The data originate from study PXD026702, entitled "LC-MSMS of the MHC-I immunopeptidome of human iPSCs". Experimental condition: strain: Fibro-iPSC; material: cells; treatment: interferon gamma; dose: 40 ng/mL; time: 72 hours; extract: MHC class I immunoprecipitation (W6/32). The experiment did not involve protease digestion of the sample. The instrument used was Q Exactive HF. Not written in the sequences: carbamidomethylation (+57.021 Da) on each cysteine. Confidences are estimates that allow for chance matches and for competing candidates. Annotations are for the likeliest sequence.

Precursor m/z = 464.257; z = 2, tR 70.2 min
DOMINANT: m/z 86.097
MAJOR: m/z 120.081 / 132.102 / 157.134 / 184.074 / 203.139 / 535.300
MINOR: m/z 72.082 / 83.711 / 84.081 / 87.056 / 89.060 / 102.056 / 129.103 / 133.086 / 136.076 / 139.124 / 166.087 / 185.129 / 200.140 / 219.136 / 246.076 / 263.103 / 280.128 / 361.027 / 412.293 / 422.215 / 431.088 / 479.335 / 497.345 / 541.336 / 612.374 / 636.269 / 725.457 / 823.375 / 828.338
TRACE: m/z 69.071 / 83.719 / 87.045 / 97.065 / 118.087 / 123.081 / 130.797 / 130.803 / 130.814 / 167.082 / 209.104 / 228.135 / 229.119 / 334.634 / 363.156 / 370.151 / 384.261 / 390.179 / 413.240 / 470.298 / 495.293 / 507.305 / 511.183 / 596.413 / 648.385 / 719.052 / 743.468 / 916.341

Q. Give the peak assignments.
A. 166.087 [y1] | 280.128 [y2] | 209.104 [b2] | 422.215 [b5] | 535.300 [b6] | 648.385 [b7] | 263.103 [y2-NH3] | 507.305 [a6] | 86.097 [Imm-L/I] | 87.056 [Imm-N] | 120.081 [Imm-F]

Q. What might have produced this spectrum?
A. HAAAALINF
Posterior probability: 0.98